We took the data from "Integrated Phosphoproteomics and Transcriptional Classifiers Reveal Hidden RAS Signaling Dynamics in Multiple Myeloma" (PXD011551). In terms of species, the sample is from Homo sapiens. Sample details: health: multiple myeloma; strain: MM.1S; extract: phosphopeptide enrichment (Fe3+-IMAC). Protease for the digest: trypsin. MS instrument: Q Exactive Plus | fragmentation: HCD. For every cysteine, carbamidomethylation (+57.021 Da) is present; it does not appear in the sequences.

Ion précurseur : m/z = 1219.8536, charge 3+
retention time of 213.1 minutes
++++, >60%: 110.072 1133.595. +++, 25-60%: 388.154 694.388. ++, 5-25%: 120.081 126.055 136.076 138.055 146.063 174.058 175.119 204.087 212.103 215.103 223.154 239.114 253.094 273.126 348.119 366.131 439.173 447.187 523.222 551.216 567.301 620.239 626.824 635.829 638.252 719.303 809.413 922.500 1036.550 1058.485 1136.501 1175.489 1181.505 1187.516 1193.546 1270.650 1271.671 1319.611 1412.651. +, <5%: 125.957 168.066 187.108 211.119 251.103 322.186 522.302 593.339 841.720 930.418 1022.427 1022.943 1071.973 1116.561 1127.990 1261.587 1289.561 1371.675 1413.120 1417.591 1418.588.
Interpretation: (+42.01)-MVDYSVWDHIEVS(+79.97)DDEDETHPNIDTASLFR
ID confidence: 95%
Could also be: none
Modified residues: acetylation on the N-terminus and phosphorylation on S13; Calculated mass: 3656.5291 Da; Mass error: +2.7 ppm; Species: Homo sapiens; Measured neutral mass: 3656.539 Da; Order taken from the database: V6-H9, I10-D14, D15-T19, S27-L28
Ions assigned: 175.12 y1, 322.19 y2, 522.30 y4, 593.34 y5, 694.39 y6, 809.41 y7, 922.50 y8, 1036.55 y9, 1133.60 y10, 567.30 y10 2+, 1270.65 y11, 635.83 y11 2+, 930.42 y16 2+, 174.06 b1, 273.13 b2, 388.15 b3, 551.22 b4, 638.25 b5, 1175.49 b9, 1116.56 y10-NH3, 626.82 y11-H2O 2+, 1071.97 y19-H3PO4 2+, 1136.50 y20-H3PO4 2+, 620.24 b5-H2O, 719.30 b6-H2O, 146.06 a1, 523.22 a4, 187.11 internal-SV, 211.12 internal-TH-CO, 212.10 internal-PN, 215.10 internal-VD, 239.11 internal-TH, 251.10 internal-YS, 253.09 internal-DH, 348.12 internal-DYS-H2O, 366.13 internal-DYS, 439.17 internal-WDH, 110.07 imm H, 120.08 imm F, 136.08 imm Y